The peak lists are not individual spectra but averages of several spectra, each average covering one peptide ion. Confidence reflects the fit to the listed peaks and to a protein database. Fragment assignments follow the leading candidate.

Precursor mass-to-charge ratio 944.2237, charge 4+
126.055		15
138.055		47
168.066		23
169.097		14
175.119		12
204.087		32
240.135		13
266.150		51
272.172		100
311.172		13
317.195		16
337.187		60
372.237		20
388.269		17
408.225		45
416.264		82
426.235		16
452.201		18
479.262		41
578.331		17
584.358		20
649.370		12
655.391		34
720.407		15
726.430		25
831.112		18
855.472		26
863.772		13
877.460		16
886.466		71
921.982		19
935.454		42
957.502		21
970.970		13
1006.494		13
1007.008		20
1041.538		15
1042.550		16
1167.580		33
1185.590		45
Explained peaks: y2+ (272.172), b3+ (416.264), y20-H3PO4++ (886.466), internal PPAA (337.187), internal PPA (266.150), internal PPAAA (408.225), b12+ (1185.590), y20++ (935.454), internal PPAAAA (479.262), b6+ (655.391), b12-H2O+ (1167.580), b8+ (855.472), b7+ (726.430), y22-H3PO4++ (957.502), b5+ (584.358), y22++ isotope (1007.008), y21-H3PO4++ (921.982), a3+ (388.269), y24-H3PO4++ (1042.550), b2+ (317.195), b10+ (1041.538), internal PA (169.097), y22++ (1006.494), internal PAAA (311.172), y29+++ (863.772), internal PAA (240.135), y21++ (970.970), y1+ (175.119)
Possible peptides:
1) [iTRAQ4plex]-ATVPAAAEGEGSPPAAAAVAAPPAAAAAEVGGGARPASS[Phospho]PR: 75%
2) [iTRAQ4plex]-ATVPAAAEGEGSPPAAAAVAAPPAAAAAEVGGGARPAS[Phospho]SPR: 15%
Too few site-determining ions to place the modification firmly.

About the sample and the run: Organism(s): Mus musculus. Precursors were fragmented using HCD.